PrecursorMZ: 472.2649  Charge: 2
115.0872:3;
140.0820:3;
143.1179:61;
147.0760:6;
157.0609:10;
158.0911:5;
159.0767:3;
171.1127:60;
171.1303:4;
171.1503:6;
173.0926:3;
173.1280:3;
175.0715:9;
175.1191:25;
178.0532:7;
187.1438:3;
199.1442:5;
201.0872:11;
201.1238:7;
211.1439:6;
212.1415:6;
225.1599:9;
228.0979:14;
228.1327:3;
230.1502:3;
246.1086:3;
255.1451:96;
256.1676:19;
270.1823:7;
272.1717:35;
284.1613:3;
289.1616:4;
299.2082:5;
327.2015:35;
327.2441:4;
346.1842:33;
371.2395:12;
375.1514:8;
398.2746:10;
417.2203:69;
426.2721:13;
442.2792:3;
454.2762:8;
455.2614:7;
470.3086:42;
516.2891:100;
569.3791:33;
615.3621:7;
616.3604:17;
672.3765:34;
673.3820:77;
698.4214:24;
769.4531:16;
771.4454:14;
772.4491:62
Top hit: SSAEVVVPR 0.99
Modifications: none
Calculated mass: 942.5134 Da
Mass error: +1.9 ppm
Explained intensity: 32%
Bonds covered: 7 of 8
Protein: Insulin-like growth factor 2 mRNA-binding protein 3 (IGF2BP3, O00425)
Precursor neutral mass: 942.515 Da
Specificity: one end was not made by the enzyme
Stretches of unproven order: none
Peak labels: 255.1451 (y2-NH3), 470.3086 (y4), 272.1717 (y2), 569.3791 (y5), 175.1191 (y1), 698.4214 (y6), 769.4531 (y7), 228.0979 (b3-H2O), 371.2395 (y3), 157.0609 (b2-H2O), 175.0715 (b2), 375.1514 (b4), 147.0760 (a2), 158.0911 (y1-NH3), 246.1086 (b3)

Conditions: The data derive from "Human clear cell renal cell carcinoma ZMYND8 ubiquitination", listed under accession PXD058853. The sample was prepared from Homo sapiens. The peptides come from proteins digested with trypsin. Spectrometer: LTQ Orbitrap Elite. Where isotope peaks gave a fragment's charge, it was converted to its singly charged m/z.